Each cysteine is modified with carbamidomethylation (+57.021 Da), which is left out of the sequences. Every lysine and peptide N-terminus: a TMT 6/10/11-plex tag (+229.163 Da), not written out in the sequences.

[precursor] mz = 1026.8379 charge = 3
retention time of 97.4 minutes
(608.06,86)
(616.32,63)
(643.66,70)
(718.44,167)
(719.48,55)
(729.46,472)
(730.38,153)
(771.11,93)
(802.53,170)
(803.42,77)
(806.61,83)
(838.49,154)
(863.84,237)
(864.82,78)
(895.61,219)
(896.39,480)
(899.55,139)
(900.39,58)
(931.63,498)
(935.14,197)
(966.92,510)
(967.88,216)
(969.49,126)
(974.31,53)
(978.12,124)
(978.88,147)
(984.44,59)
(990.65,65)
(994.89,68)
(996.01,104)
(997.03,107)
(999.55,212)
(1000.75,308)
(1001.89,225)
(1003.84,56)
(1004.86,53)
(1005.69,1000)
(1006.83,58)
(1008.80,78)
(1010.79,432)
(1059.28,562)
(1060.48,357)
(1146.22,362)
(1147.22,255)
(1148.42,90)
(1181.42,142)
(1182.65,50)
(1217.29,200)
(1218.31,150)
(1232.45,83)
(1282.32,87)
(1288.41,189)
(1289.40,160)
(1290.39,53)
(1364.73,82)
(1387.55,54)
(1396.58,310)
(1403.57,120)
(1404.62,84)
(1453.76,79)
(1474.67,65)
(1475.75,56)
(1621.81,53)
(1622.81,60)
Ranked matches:
* MKPPAACAGDM[Oxidation]ADAASPCSVVNDLR	0.95
PTMs: oxidation on M11; Molecular formula: C121[13C]8H214N34[15N]2O42S4; Share of listed intensity explained: 54%; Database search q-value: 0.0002; Source protein: Thimet oligopeptidase (THOP1, P52888); Location: 1-25; Taxon: Homo sapiens; Residues whose order the peaks leave open: M1-K2, P3-C7, A8-D10, P17-V20, V21-D23, L24-R25
Annotation:
(608.06,86) = b7 2+
(616.32,63) = y5
(643.66,70) = ?
(718.44,167) = b2
(719.48,55) = b2 iso1
(729.46,472) = b10 2+
(730.38,153) = ?
(771.11,93) = ?
(802.53,170) = ?
(803.42,77) = ?
(806.61,83) = ?
(838.49,154) = b12 2+
(863.84,237) = ?
(864.82,78) = ?
(895.61,219) = ?
(896.39,480) = b13 2+
(899.55,139) = ?
(900.39,58) = ?
(931.63,498) = b14 2+
(935.14,197) = ?
(966.92,510) = b15 2+
(967.88,216) = ?
(969.49,126) = ?
(974.31,53) = ?
(978.12,124) = ?
(978.88,147) = ?
(984.44,59) = ?
(990.65,65) = ?
(994.89,68) = ?
(996.01,104) = ?
(997.03,107) = ?
(999.55,212) = ?
(1000.75,308) = ?
(1001.89,225) = ?
(1003.84,56) = y19-H2O 2+
(1004.86,53) = ?
(1005.69,1000) = ?
(1006.83,58) = ?
(1008.80,78) = ?
(1010.79,432) = b16 2+
(1059.28,562) = y9
(1060.48,357) = y9 iso1
(1146.22,362) = y10
(1147.22,255) = y10 iso1
(1148.42,90) = ?
(1181.42,142) = y23 2+
(1182.65,50) = ?
(1217.29,200) = y11
(1218.31,150) = y11 iso1
(1232.45,83) = b20 2+
(1282.32,87) = ?
(1288.41,189) = y12
(1289.40,160) = y12 iso1
(1290.39,53) = ?
(1364.73,82) = ?
(1387.55,54) = ?
(1396.58,310) = b23 2+
(1403.57,120) = y13
(1404.62,84) = y13 iso1
(1453.76,79) = ?
(1474.67,65) = y14
(1475.75,56) = y14 iso1
(1621.81,53) = ?
(1622.81,60) = ?

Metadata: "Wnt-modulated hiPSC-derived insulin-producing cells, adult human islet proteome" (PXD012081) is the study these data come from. The sample was taken from Homo sapiens. Sample conditions: run type: fraction series; material: hiPSC-derived pancreatic endocrine cells and adult pancreatic islets (mixed in TMT pool); extract: basic pH reversed-phase peptide fraction. Digested with trypsin. The mass spectrometer used was Orbitrap Fusion, with CID as the fragmentation method. MS2 resolution: low (0.5 m/z tolerance).